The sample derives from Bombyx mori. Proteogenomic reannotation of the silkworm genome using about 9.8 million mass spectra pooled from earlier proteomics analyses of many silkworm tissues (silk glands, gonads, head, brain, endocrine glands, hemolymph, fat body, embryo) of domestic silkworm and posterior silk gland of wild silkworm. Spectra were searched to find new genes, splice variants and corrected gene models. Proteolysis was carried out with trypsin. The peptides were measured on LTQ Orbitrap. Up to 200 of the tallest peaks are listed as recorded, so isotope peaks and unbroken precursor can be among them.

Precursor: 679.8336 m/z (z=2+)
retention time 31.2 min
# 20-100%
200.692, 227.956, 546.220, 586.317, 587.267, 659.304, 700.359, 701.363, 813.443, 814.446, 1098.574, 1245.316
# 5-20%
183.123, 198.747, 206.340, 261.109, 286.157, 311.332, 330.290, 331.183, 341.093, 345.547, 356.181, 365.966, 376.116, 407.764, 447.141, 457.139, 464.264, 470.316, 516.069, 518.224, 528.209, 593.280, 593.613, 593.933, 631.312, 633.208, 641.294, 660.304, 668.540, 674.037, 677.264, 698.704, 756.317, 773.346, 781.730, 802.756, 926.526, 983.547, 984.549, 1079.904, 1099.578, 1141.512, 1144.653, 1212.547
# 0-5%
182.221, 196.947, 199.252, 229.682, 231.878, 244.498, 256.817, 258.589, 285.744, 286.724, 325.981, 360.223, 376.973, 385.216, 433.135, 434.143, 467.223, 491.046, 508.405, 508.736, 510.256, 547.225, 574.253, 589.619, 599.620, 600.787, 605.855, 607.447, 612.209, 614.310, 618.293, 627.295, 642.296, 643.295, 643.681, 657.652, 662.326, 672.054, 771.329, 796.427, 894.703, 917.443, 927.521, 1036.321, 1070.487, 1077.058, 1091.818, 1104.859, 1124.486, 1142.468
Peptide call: MQ(deam)DGLINPEAAAK (confidence 99%)
PTMs: deamidation on Q2; Monoisotopic mass: 1357.6548 Da; Precursor error: -1.6 ppm; Explained intensity: 48%; Backbone bonds with an ion: 10 of 12; Species: Bombyx mori; Observed mass: 1357.653 Da
Peak identities: 360.223 (y4), 586.317 (y6), 700.359 (y7), 813.443 (y8), 926.526 (y9), 983.547 (y10), 1098.574 (y11), 614.310 (y12^2), 376.116 (b3), 433.135 (b4), 546.220 (b5), 659.304 (b6), 773.346 (b7), 1141.512 (b11), 1212.547 (b12), 528.209 (b5-18), 641.294 (b6-18), 756.317 (b7-17), 1124.486 (b11-17), 518.224 (a5), 631.312 (a6), 547.225 (b5+i), 642.296 (b6-18+i), 643.295 (b6-18+2i), 660.304 (b6+i), 701.363 (y7+i), 814.446 (y8+i), 927.521 (y9+i), 984.549 (y10+i), 1099.578 (y11+i)